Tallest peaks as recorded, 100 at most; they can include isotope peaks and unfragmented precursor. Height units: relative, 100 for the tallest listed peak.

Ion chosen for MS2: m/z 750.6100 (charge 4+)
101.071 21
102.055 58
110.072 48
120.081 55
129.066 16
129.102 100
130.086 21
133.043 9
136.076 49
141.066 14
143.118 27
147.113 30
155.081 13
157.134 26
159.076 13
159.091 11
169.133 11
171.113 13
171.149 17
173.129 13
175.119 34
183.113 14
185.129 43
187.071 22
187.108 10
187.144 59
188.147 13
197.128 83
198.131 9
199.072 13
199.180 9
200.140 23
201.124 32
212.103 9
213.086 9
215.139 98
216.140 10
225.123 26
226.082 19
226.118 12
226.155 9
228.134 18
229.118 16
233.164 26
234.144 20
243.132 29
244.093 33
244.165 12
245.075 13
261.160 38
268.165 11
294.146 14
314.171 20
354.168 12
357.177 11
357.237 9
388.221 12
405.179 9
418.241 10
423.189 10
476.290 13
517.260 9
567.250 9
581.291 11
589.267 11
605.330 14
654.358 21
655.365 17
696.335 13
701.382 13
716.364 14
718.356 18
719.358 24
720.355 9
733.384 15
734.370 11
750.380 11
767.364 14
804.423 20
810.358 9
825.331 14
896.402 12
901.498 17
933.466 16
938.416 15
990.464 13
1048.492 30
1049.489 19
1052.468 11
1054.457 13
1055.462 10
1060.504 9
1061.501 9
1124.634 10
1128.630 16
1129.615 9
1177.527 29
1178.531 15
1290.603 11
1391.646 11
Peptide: ELENIEEHQSVDIATLEDEAQENKSK as its M+1 isotope - 0.90
Modified residues: none
Formula: C124H200N34O52
Theoretical neutral mass: 2997.4051 Da
Share of listed intensity explained: 36%
Marked peaks: 147.113 [y1], 234.144 [y2], 476.290 [y4], 605.330 [y5], 733.384 [y6], 804.423 [y7], 933.466 [y8], 1048.492 [y9], 1177.527 [y10], 589.267 [y10^2], 1290.603 [y11], 1391.646 [y12], 696.335 [y12^2], 243.132 [b2], 129.102 [y1-H2O], 130.086 [y1-NH3], 716.364 [y6-NH3], 225.123 [b2-H2O], 354.168 [b3-H2O], 581.291 [b5-H2O], 102.055 [a1], 215.139 [a2], 357.177 [internal LEN], 101.071 [immonium Q], 110.072 [immonium H], 216.140 [a2 isotope], 1049.489 [y9 isotope], 1178.531 [y10 isotope]

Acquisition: The sample derives from Homo sapiens. Conditions of this sample: material: peripheral blood mononuclear cells; treatment: inflammatory stimulation; extract: nuclear proteins; method: Q Exactive LC-MS/MS. Cleavage enzyme: trypsin. Ion dissociation was performed by HCD.